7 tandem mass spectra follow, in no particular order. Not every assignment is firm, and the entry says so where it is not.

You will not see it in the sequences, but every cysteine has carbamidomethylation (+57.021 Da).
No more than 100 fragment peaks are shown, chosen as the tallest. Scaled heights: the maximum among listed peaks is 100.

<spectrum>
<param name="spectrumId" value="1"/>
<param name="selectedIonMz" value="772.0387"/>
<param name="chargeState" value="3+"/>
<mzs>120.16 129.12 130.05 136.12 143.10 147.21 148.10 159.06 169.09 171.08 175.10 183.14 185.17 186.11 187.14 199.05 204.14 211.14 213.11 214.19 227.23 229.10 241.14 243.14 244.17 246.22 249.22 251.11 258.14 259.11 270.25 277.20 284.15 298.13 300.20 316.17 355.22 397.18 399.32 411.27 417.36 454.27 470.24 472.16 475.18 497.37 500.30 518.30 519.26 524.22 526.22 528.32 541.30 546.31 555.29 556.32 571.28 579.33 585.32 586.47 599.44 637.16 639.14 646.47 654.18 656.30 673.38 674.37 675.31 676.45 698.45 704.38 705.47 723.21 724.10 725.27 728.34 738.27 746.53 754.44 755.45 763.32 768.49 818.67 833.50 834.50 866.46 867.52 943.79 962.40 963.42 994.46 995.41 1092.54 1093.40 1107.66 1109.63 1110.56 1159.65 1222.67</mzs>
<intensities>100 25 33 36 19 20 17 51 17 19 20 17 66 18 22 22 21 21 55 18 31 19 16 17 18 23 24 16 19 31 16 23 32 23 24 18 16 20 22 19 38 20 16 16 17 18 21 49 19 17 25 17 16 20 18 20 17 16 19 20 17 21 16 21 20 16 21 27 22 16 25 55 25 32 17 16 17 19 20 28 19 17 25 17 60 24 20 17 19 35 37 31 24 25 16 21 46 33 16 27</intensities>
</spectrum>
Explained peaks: 120.16 -> F immonium, 185.17 -> a2, 833.50 -> y7, 704.38 -> y6, 213.11 -> b2, 159.06 -> W immonium, 518.30 -> y5, 1109.63 -> y9, 417.36 -> y4, 963.42 -> b9, 962.40 -> y8, 1110.56 -> y9+i, 284.15 -> b3, 994.46 -> b10-H3PO4, 1222.67 -> y10, 768.49 -> b8-H3PO4, 129.12 -> y1-H2O, 705.47 -> y6+i, 834.50 -> y7+i, 995.41 -> b10-H3PO4+i, 246.22 -> y2, 500.30 -> y5-H2O, 147.21 -> y1, 454.27 -> b5-H2O, 866.46 -> b8, 519.26 -> y5+i, 585.32 -> b6, 472.16 -> b5
Peptide candidates:
* IVASTLS(+79.97)NPELFEEWTGNVK [moderate]
* IVAST(+79.97)LSNPELFEEWTGNVK [very low]
* IVAS(+79.97)TLSNPELFEEWTGNVK [very low]
The fragments leave the site open.

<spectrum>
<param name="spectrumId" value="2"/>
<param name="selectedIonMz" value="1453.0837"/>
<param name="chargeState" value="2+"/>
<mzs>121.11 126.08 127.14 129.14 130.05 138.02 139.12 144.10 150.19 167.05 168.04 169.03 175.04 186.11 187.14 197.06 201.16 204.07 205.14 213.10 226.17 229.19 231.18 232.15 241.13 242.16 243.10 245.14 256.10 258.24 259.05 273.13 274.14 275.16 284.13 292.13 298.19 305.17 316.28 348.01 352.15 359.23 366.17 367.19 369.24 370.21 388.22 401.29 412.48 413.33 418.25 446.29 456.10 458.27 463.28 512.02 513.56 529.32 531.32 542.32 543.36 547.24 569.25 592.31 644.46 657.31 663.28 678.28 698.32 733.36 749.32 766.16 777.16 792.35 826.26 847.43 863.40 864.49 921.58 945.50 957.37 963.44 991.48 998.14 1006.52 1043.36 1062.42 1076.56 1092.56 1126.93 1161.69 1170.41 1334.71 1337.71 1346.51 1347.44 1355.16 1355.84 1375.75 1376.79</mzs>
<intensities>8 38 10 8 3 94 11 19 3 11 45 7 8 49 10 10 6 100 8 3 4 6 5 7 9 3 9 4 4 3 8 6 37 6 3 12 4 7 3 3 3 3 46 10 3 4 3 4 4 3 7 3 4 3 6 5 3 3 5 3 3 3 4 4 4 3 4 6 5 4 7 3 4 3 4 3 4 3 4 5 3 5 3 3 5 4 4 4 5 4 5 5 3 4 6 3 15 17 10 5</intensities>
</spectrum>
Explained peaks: none
Peptide candidates: no peptide assigned

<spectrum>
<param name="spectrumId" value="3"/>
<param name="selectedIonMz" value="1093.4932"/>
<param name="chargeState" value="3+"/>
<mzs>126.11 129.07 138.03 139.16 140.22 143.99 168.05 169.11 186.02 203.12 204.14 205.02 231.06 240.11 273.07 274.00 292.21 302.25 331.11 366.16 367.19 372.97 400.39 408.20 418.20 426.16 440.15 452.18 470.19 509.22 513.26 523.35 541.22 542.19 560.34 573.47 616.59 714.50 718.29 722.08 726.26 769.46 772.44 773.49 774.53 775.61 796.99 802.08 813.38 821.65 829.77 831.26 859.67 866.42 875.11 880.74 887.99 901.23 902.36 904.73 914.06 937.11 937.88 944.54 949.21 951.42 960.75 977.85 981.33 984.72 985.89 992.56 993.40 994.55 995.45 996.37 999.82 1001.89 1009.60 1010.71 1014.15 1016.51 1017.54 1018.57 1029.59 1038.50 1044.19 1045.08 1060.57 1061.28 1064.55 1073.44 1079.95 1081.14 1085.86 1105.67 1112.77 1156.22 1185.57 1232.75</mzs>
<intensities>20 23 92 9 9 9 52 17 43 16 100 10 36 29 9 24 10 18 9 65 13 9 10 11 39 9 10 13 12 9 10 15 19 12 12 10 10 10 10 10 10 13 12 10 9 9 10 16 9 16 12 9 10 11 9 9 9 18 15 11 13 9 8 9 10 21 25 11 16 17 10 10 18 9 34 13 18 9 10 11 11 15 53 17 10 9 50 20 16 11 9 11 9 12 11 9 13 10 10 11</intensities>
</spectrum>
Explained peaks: none
Peptide candidates: no peptide assigned

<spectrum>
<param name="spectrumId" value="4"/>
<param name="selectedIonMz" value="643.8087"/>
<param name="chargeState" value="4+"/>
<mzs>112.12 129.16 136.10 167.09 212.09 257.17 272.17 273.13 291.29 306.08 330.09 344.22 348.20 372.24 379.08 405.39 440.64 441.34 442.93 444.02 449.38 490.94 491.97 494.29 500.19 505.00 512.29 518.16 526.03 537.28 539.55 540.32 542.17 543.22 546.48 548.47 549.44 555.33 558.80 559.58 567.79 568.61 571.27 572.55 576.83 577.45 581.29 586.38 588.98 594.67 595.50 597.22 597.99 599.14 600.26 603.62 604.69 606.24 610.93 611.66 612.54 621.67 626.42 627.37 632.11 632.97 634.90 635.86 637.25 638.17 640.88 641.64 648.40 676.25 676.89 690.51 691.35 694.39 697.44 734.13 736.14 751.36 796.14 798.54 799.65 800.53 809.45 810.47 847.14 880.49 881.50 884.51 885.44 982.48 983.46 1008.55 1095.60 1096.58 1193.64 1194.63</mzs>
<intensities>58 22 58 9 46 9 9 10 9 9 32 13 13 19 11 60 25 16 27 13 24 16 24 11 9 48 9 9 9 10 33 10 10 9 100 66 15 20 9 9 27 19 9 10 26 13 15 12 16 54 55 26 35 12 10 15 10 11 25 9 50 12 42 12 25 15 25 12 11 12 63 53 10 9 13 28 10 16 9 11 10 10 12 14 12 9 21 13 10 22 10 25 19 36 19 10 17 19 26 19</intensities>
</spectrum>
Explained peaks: 548.47 -> b10²⁺ or y11-H3PO4²⁺, 640.88 -> b13²⁺, 405.39 -> b7²⁺, 612.54 -> b12²⁺, 505.00 -> b9²⁺, 212.09 -> b3²⁺, 626.42 -> b19³⁺ or y13-H3PO4²⁺, 982.48 -> y9, 539.55 -> y4, 690.51 -> b14²⁺ or y15-H3PO4²⁺, 576.83 -> b11²⁺, 1193.64 -> y11, 884.51 -> y9-H3PO4, 129.16 -> a1 or y1-H2O, 880.49 -> b8, 809.45 -> b7, 983.46 -> y9+i, 1194.63 -> y11+i, 372.24 -> y3, 1096.58 -> y10, 1095.60 -> b10 or y11-H3PO4, 694.39 -> b6, 441.34 -> y4-H3PO4, 581.29 -> b5, 798.54 -> y7, 810.47 -> b7+i, 796.14 -> b16²⁺, 494.29 -> b4, 881.50 -> b8+i, 1008.55 -> b9, 847.14 -> y17²⁺, 512.29 -> y5-H3PO4, 291.29 -> b5²⁺, 697.44 -> y6
Peptide candidates:
* REHASIDAQSGAGVPNPSTSAS(+79.97)PKK [high]
Chemical formula: C103H171N34O41P | Intensity explained: 41% | Bonds covered: 17 of 24 | Stretches of unproven order: R1-H3, S10-G11, P17-S18, S20-A21, P23-K25

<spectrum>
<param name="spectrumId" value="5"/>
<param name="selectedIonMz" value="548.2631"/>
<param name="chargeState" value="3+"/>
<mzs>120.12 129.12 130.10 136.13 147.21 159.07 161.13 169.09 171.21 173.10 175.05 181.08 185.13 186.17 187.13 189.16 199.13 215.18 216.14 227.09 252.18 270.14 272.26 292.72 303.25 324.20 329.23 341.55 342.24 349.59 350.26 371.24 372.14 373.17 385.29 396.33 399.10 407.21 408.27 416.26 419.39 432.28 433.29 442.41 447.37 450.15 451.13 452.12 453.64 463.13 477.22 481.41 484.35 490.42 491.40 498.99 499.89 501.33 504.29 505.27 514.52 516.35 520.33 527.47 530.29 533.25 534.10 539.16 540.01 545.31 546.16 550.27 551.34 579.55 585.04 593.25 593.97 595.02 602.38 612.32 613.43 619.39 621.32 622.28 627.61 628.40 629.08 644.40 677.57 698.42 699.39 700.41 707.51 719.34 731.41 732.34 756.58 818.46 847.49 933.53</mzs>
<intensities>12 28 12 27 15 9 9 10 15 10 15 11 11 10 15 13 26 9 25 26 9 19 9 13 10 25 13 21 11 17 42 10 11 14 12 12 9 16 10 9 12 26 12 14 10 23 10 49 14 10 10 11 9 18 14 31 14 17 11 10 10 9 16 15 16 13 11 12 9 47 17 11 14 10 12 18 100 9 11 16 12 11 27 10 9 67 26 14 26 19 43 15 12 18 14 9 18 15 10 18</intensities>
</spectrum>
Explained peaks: 545.31 -> y5, 699.39 -> b13²⁺, 432.28 -> y4, 933.53 -> y9, 756.58 -> y14²⁺, 546.16 -> y5+i, 612.32 -> b6-H3PO4, 818.46 -> y8, 147.21 -> y1, 644.40 -> y6, 731.41 -> y7, 303.25 -> y3, 416.26 -> b4-H3PO4
Peptide candidates:
* MSKS(+79.97)PVDSSVLEGVK [moderate]
* MS(+79.97)KSPVDSSVLEGVK [very low]
The fragments leave the site open.

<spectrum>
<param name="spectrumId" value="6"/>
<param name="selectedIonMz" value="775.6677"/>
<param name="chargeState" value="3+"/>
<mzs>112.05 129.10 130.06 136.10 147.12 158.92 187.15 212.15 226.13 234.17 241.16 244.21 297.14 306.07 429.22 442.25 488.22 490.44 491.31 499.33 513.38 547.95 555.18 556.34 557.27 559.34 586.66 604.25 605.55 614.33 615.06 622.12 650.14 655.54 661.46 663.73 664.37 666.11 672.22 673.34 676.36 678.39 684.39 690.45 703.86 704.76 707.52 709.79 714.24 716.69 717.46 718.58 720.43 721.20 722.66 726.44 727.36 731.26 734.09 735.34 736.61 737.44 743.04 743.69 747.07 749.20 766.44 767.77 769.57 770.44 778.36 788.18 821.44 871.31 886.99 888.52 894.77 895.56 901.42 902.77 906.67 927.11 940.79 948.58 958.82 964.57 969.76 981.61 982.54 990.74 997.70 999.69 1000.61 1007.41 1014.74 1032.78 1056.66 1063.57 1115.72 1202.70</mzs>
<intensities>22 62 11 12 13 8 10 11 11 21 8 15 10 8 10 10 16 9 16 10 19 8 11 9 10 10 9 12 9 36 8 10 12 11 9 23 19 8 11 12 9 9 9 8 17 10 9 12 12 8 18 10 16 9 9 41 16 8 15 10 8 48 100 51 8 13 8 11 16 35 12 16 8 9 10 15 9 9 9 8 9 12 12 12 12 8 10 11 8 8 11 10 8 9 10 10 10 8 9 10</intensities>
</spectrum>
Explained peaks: 743.04 -> parent-H3PO4³⁺, 129.10 -> y1-H2O, 614.33 -> b11²⁺, 663.73 -> b12²⁺, 234.17 -> y2, 720.43 -> b13²⁺, 888.52 -> b8, 147.12 -> y1, 673.34 -> y6-H3PO4, 604.25 -> y5, 997.70 -> b18-H3PO4²⁺ or y17-H2O²⁺, 429.22 -> b4, 297.14 -> b3-NH3, 901.42 -> y8-H3PO4, 1007.41 -> b9-H2O, 1063.57 -> y18²⁺, 731.26 -> a7
Peptide candidates:
* KANDESNEHSDVIDS(+79.97)QELSK [very high]
Chemical formula: C90H146N27O43P | Intensity explained: 27% | Bonds covered: 9 of 19 | Stretches of unproven order: K1-A2, N3-D4, E5-E8, H9-D11, D14-S15, Q16-L18

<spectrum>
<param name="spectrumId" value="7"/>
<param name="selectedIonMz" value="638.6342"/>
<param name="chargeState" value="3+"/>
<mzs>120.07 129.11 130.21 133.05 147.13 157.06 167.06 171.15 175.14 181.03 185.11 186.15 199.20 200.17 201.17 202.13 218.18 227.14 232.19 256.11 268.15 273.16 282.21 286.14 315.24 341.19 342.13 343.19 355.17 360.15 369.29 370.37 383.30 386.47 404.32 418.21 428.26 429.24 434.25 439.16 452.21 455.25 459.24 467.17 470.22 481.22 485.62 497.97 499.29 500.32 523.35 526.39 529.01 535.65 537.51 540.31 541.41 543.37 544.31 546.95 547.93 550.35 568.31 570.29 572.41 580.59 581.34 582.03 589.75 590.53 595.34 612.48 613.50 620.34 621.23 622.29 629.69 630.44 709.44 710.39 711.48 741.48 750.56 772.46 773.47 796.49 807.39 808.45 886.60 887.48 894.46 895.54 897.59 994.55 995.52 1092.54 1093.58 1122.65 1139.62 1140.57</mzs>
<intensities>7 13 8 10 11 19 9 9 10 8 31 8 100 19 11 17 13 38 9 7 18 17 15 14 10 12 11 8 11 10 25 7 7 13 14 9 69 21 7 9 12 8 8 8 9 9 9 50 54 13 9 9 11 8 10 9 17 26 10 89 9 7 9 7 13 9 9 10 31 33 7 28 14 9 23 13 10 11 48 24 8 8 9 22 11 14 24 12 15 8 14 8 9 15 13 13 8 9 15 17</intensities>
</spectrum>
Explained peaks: 199.20 -> a2, 428.26 -> y4 or b4, 499.29 -> y5 or b5, 227.14 -> b2, 612.48 -> y6, 772.46 -> y7, 613.50 -> y6+i, 129.11 -> y1-H2O, 218.18 -> y2, 147.13 -> y1, 773.47 -> y7+i, 568.31 -> b6-H2O, 595.34 -> y6-NH3
Peptide candidates:
* IISNASCTT(+79.97)NCLAPLAK [very low]
* IISNASCT(+79.97)TNCLAPLAK [very low]
* IISNAS(+79.97)CTTNCLAPLAK [very low]
* IIS(+79.97)NASCTTNCLAPLAK [very low]
The fragments leave the site open.

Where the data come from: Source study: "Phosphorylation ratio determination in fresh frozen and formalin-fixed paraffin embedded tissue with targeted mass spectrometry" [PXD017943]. The biological material was derived from Homo sapiens. Analysis was carried out on Orbitrap Fusion Lumos. Low-resolution MS/MS; allow 0.5 m/z on fragment masses.